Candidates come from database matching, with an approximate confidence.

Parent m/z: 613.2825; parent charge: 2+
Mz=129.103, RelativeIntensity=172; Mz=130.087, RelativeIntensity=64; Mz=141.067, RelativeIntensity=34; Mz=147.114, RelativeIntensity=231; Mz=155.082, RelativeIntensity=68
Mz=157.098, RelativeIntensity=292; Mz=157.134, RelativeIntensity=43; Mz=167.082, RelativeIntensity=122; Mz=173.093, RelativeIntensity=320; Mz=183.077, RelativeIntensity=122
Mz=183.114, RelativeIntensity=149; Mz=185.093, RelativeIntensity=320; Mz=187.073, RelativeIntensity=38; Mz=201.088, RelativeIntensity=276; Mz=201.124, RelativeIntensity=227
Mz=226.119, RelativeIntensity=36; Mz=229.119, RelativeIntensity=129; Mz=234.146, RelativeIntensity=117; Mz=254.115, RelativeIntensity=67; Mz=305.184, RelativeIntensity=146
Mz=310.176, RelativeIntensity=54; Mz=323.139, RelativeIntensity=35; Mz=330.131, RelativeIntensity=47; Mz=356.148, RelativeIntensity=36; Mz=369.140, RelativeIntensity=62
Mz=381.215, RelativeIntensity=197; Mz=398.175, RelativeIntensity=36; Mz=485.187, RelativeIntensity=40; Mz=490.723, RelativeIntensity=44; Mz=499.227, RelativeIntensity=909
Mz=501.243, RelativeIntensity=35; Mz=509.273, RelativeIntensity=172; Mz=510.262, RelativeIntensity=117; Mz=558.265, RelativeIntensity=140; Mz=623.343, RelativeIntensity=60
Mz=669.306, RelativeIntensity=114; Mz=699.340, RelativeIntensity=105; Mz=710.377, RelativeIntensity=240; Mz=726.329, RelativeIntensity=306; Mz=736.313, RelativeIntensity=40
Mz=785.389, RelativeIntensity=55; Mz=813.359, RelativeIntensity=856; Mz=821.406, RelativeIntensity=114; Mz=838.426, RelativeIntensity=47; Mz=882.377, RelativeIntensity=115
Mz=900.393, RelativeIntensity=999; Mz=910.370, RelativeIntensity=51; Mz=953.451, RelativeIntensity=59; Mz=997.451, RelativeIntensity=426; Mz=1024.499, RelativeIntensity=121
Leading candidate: LDPSSGC[+57.0215]GFASK, probability 0.99
Calculated monoisotopic mass: 1224.5445 Da; Precursor mass error: +4.9 ppm; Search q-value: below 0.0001; Precursor neutral mass: 1224.550 Da; Residues whose order the peaks leave open: L1-D2, G8-F9
Fragment ions:
147.114	y1
234.146	y2
305.184	y3
509.273	y5
669.306	y6
726.329	y7
813.359	y8
900.393	y9
997.451	y10
499.227	y10^2
229.119	b2
129.103	y1-H2O
130.087	y1-NH3
398.175	y8-H2O^2
882.377	y9-H2O
201.124	a2
157.098	internal PS-CO
167.082	internal PS-H2O
185.093	internal PS

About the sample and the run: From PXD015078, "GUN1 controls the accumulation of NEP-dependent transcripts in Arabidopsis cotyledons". Species of origin: Arabidopsis thaliana. Sample details: strain: Col-0; genotype: wild type; material: seedlings (cotyledons); treatment: lincomycin; time: 6 days after sowing; extract: soluble protein fraction. Enzymatic digestion was performed using trypsin. The experiment used Q Exactive as its mass spectrometer.